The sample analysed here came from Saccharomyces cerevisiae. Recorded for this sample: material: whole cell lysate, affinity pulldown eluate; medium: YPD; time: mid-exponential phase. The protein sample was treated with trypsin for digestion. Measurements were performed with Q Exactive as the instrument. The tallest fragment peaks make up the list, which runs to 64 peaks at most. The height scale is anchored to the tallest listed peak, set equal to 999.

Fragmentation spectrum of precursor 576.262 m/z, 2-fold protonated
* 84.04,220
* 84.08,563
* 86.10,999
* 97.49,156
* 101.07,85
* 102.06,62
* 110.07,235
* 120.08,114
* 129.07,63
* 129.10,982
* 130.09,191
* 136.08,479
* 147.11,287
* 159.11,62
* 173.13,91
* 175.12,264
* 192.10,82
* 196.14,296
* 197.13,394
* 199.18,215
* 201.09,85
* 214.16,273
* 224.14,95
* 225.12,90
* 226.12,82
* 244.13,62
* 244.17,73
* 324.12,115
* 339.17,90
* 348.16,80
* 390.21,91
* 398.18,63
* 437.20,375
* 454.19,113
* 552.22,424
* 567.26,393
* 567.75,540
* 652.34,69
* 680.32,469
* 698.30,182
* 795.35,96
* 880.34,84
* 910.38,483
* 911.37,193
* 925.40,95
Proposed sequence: QLDDKDIC[Methylthio]R
Reliability: 0.99
Next best: -
Mods: methylthio (MMTS) blocking on C8
Monoisotopic mass: 1150.5111 Da
Share of listed intensity explained: 57%
Cleavages seen: 7 of 8
Taxon: Saccharomyces cerevisiae
Measured neutral mass: 1150.509 Da
Ions assigned:
- 84.04: Q-NH3 immonium
- 84.08: K-NH3 immonium
- 86.10: L/I immonium
- 101.07: a1
- 175.12: y1
- 214.16: a2
- 224.14: b2-H2O
- 225.12: b2-NH3
- 244.13: internal DK
- 324.12: y2
- 339.17: b3-H2O
- 398.18: y6++
- 437.20: y3
- 454.19: b4-H2O
- 552.22: y4
- 567.26: prec-H2O++
- 567.75: prec-NH3++
- 680.32: y5
- 698.30: b6-NH3
- 795.35: y6
- 910.38: y7